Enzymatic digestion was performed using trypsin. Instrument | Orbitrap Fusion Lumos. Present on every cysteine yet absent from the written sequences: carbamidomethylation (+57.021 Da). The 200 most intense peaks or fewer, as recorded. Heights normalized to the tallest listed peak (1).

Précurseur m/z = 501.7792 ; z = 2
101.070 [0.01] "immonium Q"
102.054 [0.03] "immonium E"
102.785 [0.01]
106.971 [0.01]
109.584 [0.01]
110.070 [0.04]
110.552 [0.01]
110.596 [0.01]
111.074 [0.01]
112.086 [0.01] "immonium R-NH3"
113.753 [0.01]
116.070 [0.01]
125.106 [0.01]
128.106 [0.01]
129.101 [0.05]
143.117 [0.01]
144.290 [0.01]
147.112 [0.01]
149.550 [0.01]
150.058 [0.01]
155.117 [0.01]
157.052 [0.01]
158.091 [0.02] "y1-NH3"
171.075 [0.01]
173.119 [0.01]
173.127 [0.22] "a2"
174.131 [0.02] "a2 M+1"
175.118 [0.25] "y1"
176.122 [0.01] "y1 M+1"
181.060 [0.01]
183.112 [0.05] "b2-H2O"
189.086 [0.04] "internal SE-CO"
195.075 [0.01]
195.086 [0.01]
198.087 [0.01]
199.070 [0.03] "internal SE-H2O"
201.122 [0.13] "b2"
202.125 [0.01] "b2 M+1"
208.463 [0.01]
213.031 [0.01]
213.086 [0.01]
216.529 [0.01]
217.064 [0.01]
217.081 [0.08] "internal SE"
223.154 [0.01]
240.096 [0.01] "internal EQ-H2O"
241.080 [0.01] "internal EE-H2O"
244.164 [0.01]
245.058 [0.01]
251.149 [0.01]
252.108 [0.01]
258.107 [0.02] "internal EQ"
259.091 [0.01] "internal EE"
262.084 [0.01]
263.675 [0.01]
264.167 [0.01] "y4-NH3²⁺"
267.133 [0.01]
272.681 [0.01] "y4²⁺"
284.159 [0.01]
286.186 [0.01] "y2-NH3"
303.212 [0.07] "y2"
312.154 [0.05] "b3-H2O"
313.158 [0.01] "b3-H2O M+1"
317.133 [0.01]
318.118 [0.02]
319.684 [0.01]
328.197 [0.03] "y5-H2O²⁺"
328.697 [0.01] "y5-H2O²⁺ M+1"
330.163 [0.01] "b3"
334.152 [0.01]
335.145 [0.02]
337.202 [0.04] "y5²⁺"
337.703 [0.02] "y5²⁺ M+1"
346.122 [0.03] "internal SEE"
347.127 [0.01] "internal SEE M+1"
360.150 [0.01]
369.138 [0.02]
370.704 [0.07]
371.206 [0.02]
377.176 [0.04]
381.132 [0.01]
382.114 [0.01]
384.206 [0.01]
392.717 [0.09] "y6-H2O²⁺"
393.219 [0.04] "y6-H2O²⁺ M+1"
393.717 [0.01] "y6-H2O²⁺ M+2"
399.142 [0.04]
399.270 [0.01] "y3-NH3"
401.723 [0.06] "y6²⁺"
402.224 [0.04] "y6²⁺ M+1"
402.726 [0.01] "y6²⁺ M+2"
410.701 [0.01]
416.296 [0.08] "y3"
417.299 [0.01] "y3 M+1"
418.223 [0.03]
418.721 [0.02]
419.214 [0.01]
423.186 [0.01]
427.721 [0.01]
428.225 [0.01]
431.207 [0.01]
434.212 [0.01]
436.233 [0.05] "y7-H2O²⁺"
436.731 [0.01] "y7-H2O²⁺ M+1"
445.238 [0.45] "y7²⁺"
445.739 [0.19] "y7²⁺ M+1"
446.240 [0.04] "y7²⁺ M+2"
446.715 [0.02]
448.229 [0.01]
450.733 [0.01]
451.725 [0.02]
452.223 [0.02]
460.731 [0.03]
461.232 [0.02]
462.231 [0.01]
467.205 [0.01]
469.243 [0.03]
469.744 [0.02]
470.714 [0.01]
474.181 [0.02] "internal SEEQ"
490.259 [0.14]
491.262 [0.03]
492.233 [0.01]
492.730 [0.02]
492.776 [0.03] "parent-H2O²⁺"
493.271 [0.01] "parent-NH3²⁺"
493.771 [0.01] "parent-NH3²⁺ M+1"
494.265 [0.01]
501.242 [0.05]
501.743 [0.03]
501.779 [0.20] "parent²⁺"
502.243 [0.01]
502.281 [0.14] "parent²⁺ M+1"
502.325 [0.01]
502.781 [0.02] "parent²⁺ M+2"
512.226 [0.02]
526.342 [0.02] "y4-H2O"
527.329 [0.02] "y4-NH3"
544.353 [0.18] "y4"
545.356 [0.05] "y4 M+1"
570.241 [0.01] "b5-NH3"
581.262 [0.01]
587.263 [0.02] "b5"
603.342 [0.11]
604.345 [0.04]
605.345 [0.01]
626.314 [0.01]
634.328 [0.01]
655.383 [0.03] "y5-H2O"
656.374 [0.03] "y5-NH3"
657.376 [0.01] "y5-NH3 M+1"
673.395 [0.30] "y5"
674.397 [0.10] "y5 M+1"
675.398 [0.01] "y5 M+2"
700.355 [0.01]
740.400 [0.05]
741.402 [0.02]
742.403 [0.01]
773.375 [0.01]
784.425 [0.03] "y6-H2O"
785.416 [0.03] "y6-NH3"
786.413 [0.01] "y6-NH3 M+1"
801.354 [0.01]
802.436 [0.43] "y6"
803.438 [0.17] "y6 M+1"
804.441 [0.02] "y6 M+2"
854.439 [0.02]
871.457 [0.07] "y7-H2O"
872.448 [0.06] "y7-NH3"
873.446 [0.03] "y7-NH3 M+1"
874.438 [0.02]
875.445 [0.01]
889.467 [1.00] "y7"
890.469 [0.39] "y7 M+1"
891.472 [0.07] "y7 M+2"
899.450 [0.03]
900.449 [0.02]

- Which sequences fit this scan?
  * ISEEQLKR [secure]
Probable second peptide in the scan: M(+15.99)NHILSDR, charge 2, m/z 501.24; its peaks: 262.08 (b2); 377.18 (y3); 399.14 (b3); 490.26 (y4); 512.23 (b4); 603.34 (y5); 740.40 (y6); 854.44 (y7)